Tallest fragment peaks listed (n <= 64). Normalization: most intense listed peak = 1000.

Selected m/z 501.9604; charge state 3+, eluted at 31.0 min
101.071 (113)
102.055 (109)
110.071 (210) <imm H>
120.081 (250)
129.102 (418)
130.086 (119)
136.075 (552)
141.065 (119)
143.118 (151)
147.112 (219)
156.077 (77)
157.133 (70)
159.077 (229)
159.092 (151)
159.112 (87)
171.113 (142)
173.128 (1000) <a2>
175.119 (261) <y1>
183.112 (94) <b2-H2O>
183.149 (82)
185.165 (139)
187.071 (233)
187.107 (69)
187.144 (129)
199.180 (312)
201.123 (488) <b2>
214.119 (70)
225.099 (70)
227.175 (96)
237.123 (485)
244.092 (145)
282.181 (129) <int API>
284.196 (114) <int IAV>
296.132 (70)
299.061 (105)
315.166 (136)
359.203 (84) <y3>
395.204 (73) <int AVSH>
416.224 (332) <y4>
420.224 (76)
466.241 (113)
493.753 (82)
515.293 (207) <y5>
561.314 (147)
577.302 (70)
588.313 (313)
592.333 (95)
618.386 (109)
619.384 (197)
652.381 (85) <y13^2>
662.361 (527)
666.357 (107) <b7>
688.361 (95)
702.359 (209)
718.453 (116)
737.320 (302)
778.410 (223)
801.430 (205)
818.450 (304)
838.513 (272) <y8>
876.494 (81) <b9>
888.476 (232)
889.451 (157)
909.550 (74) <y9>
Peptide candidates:
- SIAVSHAPILVGPSR (prob. 0.99)
Modified residues: none
Molecular formula: C67H114N20O19
Theoretical neutral mass: 1502.8569 Da
Precursor error: +1.6 ppm
Cleavages seen: 8 of 14

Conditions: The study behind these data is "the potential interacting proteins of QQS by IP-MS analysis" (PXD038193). Sample source (organism): Arabidopsis thaliana. Sample details: material: anthers; time: flower stage 12-15; genotype: QQS overexpression (35S:QQS-Flag); extract: anti-FLAG immunoprecipitation. The protein sample was treated with trypsin for digestion. Mass spectrometer LTQ, fragmentation HCD.